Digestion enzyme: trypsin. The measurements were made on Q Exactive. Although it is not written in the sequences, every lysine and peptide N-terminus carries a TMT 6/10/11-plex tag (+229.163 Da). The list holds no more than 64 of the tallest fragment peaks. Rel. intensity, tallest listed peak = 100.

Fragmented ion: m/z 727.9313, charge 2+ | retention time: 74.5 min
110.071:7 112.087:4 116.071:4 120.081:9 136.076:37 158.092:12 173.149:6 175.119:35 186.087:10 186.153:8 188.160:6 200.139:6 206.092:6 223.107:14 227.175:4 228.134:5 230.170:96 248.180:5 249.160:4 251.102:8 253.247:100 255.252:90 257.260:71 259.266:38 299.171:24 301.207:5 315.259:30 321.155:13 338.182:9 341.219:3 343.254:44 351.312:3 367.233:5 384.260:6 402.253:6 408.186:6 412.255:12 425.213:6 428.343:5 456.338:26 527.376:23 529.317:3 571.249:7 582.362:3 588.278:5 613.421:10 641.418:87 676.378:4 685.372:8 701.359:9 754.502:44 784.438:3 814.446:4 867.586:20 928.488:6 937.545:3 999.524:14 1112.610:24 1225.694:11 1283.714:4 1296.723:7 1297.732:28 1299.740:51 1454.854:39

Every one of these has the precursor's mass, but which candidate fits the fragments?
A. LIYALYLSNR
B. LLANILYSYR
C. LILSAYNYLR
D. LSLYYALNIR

Answer: B
Count the b and y ions that match: 5 for A, 15 for B, 5 for C and 4 for D.

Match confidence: 0.99
Assignments: 112.087 = R-NH3 immonium; 136.076 = Y immonium; 158.092 = y1-NH3; 175.119 = y1; 230.170 = tag ion; 299.171 = LAN internal; 315.259 = a1; 321.155 = y2-NH3; 338.182 = y2; 341.219 = NIL internal; 343.254 = b1; 408.186 = y3-NH3; 412.255 = LANI internal; 425.213 = y3; 428.343 = a2; 456.338 = b2; 527.376 = b3; 571.249 = y4-NH3; 588.278 = y4; 613.421 = a4; 641.418 = b4; 701.359 = y5; 754.502 = b5; 814.446 = y6; 867.586 = b6; 928.488 = y7; 999.524 = y8; 1112.610 = y9; 1454.854 = precursor